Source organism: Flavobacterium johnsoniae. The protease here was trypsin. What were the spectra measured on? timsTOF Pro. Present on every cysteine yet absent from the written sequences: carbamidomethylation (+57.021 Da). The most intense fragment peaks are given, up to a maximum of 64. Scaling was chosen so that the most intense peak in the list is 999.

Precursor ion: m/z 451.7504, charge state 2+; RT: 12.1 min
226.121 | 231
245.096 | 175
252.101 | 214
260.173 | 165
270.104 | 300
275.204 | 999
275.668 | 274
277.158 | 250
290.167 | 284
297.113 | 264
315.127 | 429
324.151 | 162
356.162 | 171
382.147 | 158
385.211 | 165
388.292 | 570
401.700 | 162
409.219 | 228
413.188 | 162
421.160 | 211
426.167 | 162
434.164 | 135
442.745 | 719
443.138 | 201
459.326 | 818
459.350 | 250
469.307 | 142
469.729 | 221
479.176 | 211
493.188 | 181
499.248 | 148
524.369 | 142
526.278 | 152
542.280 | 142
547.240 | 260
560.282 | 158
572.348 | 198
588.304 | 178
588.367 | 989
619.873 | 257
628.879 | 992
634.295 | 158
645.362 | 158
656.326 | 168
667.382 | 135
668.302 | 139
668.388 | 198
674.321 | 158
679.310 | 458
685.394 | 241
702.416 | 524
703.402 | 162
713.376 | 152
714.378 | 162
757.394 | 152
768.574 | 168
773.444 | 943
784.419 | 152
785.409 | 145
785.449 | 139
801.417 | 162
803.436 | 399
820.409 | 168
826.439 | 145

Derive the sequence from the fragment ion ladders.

The precursor m/z of 451.7504 at charge 2+ translates to a neutral mass of 901.486 Da.

The y series goes from the C-terminus, and its starting value is water plus a proton (19.018):
y2 275.204: +256.186 = tentatively K + K
y3 388.292: +113.088 = L/I
y4 459.326: +71.034 = A
y5 588.367: +129.041 = E
y6 702.416: +114.049 = N
y7 773.444: +71.028 = A
The last y ion falls 129.05 short of MH+, which corresponds to E

Partial sequence: EANEAL[gap 256.186]. L = Leu or Ile.

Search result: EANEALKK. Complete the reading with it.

- KK: calculated 256.190, observed 256.186
The peptide's calculated mass is 901.487 Da.

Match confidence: 99%
Peaks accounted for: y2 (275.204); y3 (388.292); y4 (459.326); y5 (588.367); y6 (702.416); y7 (773.444); b3 (315.127); b3-H2O (297.113); parent-H2O 2+ (442.745)